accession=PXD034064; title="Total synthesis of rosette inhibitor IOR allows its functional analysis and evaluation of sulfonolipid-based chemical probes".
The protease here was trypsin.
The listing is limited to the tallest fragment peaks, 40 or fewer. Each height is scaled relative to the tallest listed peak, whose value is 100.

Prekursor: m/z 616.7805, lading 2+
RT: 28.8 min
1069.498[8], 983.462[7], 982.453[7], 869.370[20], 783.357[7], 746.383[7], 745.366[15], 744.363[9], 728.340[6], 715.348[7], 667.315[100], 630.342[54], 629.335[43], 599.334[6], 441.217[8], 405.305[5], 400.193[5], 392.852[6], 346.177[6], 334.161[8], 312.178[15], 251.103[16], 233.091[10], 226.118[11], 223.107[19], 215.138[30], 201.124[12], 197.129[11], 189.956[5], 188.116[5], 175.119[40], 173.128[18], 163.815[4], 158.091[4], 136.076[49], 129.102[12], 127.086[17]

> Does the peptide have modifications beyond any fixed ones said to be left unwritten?
No, none to report.

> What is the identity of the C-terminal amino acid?
Arginine, symbol R.

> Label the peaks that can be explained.
136.076 imm Y, 158.091 y1-NH3, 173.128 SL-CO internal, 175.119 y1, 201.124 SL internal, 223.107 a2, 233.091 b2-H2O, 251.103 b2, 312.178 y2, 334.161 y5 2+, 346.177 b3-H2O, 441.217 y3, 667.315 y5, 869.370 y7, 982.453 y8, 983.462 y8 isotope, 1069.498 y9

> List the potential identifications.
YSLSDPEEHR
Confidence: 99%

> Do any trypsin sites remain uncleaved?
No site was missed.

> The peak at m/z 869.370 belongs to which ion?
You are looking at y7 at m/z 869.370, which corresponds to the last 7 residues (SDPEEHR), charge 1+.